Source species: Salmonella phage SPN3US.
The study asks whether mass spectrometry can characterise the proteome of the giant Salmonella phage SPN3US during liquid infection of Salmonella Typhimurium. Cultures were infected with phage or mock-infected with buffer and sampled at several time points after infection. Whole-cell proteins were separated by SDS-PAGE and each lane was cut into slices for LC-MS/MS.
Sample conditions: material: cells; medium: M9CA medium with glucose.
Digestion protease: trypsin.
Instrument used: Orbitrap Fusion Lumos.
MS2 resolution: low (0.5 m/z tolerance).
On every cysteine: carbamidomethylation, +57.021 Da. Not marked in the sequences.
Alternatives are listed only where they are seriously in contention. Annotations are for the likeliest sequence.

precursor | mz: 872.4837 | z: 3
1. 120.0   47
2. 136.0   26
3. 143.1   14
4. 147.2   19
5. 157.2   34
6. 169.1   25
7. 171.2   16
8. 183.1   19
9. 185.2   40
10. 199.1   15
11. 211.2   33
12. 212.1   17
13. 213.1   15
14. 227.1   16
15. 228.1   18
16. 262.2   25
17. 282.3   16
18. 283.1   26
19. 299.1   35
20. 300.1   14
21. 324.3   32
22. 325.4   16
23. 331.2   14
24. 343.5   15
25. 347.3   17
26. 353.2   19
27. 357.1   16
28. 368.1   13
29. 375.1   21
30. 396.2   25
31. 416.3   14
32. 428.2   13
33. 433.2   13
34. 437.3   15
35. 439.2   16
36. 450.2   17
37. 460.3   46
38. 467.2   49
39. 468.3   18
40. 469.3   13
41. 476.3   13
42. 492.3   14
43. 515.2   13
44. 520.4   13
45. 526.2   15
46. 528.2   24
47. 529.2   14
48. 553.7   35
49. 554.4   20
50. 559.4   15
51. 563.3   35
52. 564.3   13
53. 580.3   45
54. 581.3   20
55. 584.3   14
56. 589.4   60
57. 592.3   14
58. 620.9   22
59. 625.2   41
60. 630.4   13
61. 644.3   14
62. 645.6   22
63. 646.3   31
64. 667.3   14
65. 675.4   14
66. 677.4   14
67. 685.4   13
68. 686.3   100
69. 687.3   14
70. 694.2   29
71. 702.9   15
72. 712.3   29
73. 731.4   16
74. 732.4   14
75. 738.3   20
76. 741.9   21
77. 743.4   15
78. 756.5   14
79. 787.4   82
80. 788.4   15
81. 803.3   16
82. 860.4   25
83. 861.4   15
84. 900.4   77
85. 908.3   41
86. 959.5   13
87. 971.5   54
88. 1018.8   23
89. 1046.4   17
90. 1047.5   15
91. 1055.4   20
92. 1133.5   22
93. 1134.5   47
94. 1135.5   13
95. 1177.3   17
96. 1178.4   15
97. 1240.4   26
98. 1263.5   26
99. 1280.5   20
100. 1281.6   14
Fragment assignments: 147.2 [y1], 331.2 [y3], 460.3 [y4], 559.4 [y5], 630.4 [y6], 731.4 [y7], 860.4 [y8], 959.5 [y9], 1046.4 [y10], 1133.5 [y11], 1018.8 [y19 2+], 185.2 [b2], 299.1 [b3], 396.2 [b4], 467.2 [b5], 580.3 [b6], 677.4 [b7], 741.9 [b14 2+], 563.3 [b6-NH3], 157.2 [a2], 120.0 [imm F], 468.3 [b5 isotope], 564.3 [b6-NH3 isotope], 581.3 [b6 isotope], 861.4 [y8 isotope]
Matches:
1. ALNPAIPILIM(+15.99)TAFSSVETAVEALK [high]
Molecular formula: C119H199N27O36S
Calculated monoisotopic mass: 2614.4292 Da
Intensity explained: 27%
Backbone bonds with an ion: 16 of 24